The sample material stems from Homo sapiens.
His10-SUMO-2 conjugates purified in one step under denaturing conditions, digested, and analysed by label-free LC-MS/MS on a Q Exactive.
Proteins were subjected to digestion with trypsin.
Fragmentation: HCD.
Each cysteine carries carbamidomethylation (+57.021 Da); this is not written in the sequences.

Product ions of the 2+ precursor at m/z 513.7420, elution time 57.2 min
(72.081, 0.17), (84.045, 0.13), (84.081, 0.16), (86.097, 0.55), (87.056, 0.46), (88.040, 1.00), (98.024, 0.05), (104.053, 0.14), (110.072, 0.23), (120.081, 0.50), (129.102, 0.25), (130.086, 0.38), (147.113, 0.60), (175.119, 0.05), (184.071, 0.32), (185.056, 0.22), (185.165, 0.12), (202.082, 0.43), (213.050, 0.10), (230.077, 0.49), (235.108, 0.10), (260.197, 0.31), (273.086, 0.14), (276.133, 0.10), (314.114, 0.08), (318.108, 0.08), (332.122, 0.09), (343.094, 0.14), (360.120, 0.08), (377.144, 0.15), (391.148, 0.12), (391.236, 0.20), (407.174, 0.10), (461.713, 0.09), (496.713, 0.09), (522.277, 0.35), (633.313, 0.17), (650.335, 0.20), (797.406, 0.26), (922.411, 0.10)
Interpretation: NDFQMMIK - very strong
Mods: none; Explained intensity: 78%; Source protein: Transcription regulator protein BACH2 (BACH2, Q9BYV9); Position in protein: 628-635; Taxon: Homo sapiens
Marked peaks: 147.113 is y1; 260.197 is y2; 391.236 is y3; 522.277 is y4; 650.335 is y5; 797.406 is y6; 230.077 is b2; 377.144 is b3; 129.102 is y1-18; 130.086 is y1-17; 633.313 is y5-17; 213.050 is b2-17; 360.120 is b3-17; 87.056 is a1; 202.082 is a2; 276.133 is internal FQ; 391.148 is internal QMM; 407.174 is internal FQM; 84.045 is immonium Q-17; 84.081 is immonium K-17; 86.097 is immonium L/I; 88.040 is immonium D; 104.053 is immonium M; 120.081 is immonium F